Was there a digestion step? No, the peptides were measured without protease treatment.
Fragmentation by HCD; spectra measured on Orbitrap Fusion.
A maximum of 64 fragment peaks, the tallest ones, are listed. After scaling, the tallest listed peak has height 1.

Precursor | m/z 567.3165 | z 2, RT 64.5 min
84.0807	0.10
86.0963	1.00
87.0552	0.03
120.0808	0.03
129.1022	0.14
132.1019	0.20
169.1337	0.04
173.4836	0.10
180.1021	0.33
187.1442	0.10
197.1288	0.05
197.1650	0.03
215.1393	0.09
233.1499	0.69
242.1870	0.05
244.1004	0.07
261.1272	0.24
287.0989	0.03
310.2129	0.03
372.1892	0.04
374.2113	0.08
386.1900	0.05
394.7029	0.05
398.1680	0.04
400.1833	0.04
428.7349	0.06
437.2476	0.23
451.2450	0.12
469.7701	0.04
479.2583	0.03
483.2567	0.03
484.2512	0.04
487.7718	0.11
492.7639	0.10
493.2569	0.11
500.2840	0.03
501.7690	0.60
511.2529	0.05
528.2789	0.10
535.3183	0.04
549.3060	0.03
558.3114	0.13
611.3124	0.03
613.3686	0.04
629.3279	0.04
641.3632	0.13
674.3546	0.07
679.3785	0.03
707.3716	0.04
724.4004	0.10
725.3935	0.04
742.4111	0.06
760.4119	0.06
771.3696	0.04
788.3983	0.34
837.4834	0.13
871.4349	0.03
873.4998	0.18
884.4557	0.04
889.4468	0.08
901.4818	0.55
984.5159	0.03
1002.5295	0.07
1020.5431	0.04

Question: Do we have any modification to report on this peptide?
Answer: Reportable modification: yes; oxidation on M2.

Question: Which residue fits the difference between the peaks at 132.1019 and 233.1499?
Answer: The interval measures 101.0480 and matches threonine (T), residue mass 101.0477.

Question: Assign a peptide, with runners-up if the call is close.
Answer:
1. IM(+15.99)LKGDNITL: very high

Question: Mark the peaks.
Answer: 84.0807: imm K-NH3 | 86.0963: imm L/I | 87.0552: imm N | 132.1019: y(1) | 197.1288: b(2)-CH4SO | 215.1393: y(2)-H2O | 233.1499: y(2) | 242.1870: int. LK | 261.1272: b(2) | 287.0989: int. GDN | 310.2129: b(3)-CH4SO | 374.2113: b(3) | 386.1900: b(7)-NH3 2+ | 394.7029: b(7) 2+ | 400.1833: int. GDNI | 451.2450: b(8) 2+ | 492.7639: b(9)-H2O 2+ | 493.2569: b(9)-NH3 2+ | 501.7690: b(9) 2+ | 535.3183: prec-CH4SO 2+ | 558.3114: prec-H2O 2+ | 674.3546: b(6) | 724.4004: b(7)-CH4SO | 742.4111: y(7)-H2O | 771.3696: b(7)-NH3 | 788.3983: b(7) | 837.4834: b(8)-CH4SO | 873.4998: y(8) | 884.4557: b(8)-NH3 | 901.4818: b(8) | 984.5159: b(9)-H2O | 1002.5295: b(9) | 1020.5431: y(9)

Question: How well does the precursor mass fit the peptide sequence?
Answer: The calculated m/z equals 567.3154; accordingly, the error equals +2.0 ppm.